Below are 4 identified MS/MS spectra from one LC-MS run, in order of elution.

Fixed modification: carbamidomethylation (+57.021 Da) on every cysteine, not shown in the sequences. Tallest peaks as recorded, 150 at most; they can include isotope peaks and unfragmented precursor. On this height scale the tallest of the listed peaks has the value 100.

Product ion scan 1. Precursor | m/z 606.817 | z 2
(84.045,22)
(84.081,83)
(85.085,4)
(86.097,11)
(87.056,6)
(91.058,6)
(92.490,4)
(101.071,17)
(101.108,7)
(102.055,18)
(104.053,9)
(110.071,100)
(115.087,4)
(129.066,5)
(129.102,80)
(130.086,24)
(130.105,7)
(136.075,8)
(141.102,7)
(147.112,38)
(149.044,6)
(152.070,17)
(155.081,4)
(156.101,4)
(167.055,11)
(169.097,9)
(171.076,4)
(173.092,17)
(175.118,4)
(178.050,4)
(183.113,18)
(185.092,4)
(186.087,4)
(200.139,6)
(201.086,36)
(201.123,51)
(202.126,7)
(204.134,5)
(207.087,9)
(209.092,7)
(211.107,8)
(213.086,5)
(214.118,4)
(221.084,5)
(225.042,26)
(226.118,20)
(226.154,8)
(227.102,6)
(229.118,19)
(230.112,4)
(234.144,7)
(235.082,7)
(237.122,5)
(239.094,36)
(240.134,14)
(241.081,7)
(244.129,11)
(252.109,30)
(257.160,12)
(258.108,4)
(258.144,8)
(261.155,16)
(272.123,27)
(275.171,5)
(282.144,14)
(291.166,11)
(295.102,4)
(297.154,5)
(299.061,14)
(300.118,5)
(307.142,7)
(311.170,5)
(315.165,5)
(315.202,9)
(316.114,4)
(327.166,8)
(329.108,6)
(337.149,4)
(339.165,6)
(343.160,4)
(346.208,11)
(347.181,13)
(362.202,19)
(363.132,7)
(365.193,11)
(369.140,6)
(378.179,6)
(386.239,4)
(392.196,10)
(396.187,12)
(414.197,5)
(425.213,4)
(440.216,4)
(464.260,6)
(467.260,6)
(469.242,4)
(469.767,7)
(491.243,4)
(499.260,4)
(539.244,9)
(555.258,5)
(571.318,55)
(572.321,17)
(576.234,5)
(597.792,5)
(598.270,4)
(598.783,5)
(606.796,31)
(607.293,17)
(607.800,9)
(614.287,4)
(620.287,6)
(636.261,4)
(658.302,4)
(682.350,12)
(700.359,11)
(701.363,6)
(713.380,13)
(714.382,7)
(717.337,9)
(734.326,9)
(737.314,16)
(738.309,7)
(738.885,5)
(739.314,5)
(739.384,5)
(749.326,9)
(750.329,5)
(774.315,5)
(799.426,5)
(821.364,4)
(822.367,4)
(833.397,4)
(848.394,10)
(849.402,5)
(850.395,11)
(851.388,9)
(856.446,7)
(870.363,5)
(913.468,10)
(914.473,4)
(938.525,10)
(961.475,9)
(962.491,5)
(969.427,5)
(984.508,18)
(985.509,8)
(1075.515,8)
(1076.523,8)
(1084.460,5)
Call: EVAGGVEPQAQK (firm)
Elemental formula: C51H85N15O19
Matched intensity: 38%
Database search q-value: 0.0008
Species: Sparus aurata
Peak labels:
  84.045 immonium E-H2O
  84.081 immonium K-NH3
  85.085 immonium K-NH3 13C
  101.071 immonium Q
  101.108 immonium K
  102.055 a1
  129.102 y1-H2O
  130.086 y1-NH3
  130.105 y1-H2O 13C
  147.112 y1
  186.087 internal AGG
  201.123 a2
  202.126 a2 13C
  211.107 b2-H2O
  214.118 internal GGV
  229.118 b2
  257.160 y2-H2O
  258.144 y2-NH3
  275.171 y2
  282.144 b3-H2O
  297.154 internal PQA
  339.165 b4-H2O
  343.160 internal GGVE
  346.208 y3
  396.187 b5-H2O
  414.197 b5
  425.213 internal PQAQ
  571.318 y5
  572.321 y5 13C
  682.350 y6-H2O
  700.359 y6
  701.363 y6 13C
  799.426 y7
  850.395 b9-NH3
  856.446 y8
  913.468 y9
  914.473 y9 13C
  984.508 y10
  985.509 y10 13C
Likely interfering peptide: HNLVEEEAGSK, charge 2, m/z 606.80; its peaks: y2 234.144, b2 252.109, y3 291.166, y4 362.202, b3 365.193, b4 464.260, y5 491.243, y6 620.287, y7 749.326, y8 848.394, b7 851.388, y9 961.475

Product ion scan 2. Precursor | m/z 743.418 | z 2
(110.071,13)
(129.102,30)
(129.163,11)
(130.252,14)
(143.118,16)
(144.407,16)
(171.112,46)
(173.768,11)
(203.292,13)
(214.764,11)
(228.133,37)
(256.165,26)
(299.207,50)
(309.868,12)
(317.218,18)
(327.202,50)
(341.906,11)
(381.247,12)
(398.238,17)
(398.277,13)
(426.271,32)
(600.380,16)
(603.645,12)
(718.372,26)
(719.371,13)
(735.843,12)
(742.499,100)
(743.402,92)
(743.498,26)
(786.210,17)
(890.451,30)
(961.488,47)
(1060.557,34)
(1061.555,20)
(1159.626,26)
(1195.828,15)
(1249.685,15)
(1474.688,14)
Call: AVGVVVATAGNTEIGK (firm)
Elemental formula: C64H112N18O22
Matched intensity: 53%
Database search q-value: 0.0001
Species: Sparus aurata
Peak labels:
  129.102 y1-H2O
  143.118 a2
  171.112 b2
  228.133 b3
  256.165 internal VGV
  299.207 y3-H2O
  317.218 y3
  327.202 b4
  398.277 a5
  426.271 b5
  718.372 y7
  719.371 y7 13C
  890.451 y9
  961.488 y10
  1060.557 y11
  1061.555 y11 13C
  1159.626 y12

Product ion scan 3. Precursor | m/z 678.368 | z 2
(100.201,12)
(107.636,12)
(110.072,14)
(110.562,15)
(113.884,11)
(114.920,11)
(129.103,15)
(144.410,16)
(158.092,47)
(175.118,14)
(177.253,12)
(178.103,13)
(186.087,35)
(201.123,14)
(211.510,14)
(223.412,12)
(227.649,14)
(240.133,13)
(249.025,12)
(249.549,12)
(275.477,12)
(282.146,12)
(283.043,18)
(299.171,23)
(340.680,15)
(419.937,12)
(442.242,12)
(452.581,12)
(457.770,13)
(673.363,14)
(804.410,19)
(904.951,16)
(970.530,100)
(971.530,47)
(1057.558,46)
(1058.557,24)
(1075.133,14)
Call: NALSPSLQEQLR (good)
Elemental formula: C57H98N18O20
Matched intensity: 52%
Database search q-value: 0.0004
Species: Sparus aurata
Peak labels:
  158.092 a2
  175.118 y1
  186.087 b2
  201.123 internal LS
  282.146 b3-NH3
  299.171 b3
  673.363 y5
  970.530 y8
  971.530 y8 13C
  1057.558 y9
  1058.557 y9 13C

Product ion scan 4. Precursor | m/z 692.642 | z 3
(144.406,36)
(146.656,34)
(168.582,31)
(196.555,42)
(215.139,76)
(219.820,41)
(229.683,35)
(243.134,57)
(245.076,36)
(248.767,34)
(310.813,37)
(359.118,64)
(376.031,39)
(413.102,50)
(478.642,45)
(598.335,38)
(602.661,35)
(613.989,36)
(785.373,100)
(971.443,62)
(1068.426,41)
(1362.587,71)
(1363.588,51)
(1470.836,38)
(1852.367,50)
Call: IEDENIFEDWHNMVER (good)
Elemental formula: C90H130N24O31S
Matched intensity: 41%
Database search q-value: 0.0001
Species: Sparus aurata
Peak labels:
  215.139 a2
  243.134 b2
  359.118 internal DEN
  785.373 y6
  971.443 y7
  1362.587 y10
  1363.588 y10 13C

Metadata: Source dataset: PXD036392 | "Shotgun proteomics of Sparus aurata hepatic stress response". The sample comes from Sparus aurata. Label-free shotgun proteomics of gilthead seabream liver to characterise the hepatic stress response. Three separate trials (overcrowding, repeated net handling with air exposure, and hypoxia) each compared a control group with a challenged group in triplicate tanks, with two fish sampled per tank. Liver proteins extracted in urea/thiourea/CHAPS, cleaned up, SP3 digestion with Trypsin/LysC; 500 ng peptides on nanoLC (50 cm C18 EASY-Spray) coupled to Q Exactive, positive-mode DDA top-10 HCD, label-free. Sample conditions: material: liver; trial: net handling; time: 45 days. The protease here was trypsin. Analysis was carried out on Q Exactive.